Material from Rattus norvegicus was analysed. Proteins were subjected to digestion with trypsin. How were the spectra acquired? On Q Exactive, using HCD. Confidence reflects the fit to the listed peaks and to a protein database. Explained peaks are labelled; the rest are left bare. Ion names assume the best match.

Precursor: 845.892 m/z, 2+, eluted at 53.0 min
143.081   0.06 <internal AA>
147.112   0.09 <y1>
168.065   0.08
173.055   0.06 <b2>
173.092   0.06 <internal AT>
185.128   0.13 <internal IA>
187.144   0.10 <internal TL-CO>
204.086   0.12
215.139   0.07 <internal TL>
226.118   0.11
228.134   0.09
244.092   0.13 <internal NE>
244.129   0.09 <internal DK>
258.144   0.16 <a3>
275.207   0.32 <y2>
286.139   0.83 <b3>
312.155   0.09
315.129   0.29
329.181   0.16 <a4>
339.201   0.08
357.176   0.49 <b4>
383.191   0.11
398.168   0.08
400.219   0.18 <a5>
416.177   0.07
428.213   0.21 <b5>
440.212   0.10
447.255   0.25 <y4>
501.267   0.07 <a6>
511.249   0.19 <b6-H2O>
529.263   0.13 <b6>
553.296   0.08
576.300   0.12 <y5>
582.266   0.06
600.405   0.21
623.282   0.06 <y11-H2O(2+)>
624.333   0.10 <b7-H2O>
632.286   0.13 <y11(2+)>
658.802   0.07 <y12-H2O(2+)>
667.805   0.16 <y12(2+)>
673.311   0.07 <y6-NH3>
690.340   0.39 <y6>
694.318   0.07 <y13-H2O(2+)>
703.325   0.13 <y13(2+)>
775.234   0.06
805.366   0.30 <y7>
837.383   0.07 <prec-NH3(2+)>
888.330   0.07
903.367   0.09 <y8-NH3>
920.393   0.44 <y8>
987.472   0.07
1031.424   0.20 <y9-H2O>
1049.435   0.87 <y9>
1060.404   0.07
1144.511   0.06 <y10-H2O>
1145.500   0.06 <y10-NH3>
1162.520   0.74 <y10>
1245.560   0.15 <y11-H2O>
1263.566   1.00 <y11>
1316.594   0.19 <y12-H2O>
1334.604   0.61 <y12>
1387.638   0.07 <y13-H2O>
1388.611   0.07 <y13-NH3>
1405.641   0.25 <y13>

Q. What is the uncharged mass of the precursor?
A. 1689.769 Da; that is (m/z − 1.00728) times 2.

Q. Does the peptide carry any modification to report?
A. No modification to report.

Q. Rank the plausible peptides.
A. GDIAATLEDDNEGDKK 99%

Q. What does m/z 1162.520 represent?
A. Ion y10 is the peak at m/z 1162.520: the last 10 residues (LEDDNEGDKK), charge 1+.

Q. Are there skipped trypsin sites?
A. Yes, 1; the enzyme did not cut after K15.

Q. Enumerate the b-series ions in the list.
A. b2, b3, b4, b5 and b6.